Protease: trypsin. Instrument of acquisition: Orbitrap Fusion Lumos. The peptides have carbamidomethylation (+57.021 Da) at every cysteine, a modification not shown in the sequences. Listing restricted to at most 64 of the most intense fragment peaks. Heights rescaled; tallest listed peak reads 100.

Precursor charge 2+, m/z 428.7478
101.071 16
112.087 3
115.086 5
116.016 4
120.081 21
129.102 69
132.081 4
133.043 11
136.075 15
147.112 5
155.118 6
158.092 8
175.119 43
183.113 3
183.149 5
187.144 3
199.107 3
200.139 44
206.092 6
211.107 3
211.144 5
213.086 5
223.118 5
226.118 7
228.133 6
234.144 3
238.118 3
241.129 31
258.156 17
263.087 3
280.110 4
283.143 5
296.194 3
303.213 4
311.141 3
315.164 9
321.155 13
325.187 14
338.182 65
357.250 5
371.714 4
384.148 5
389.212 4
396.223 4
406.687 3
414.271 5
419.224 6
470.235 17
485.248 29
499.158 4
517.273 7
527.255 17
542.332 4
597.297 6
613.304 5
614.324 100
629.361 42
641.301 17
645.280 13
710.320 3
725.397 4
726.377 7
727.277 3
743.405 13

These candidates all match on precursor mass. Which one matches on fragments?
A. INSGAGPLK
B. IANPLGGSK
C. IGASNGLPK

Choice A (INSGAGPLK).

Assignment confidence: 99%
What each peak is: 129.102: y1-H2O; 200.139: a2; 629.361: y7; 743.405: y8; 315.164: b3; 726.377: y8-NH3; 228.133: b2; 597.297: b7; 414.271: y4; 357.250: y3; 147.112: y1; 725.397: y8-H2O; 542.332: y6; 211.107: b2-NH3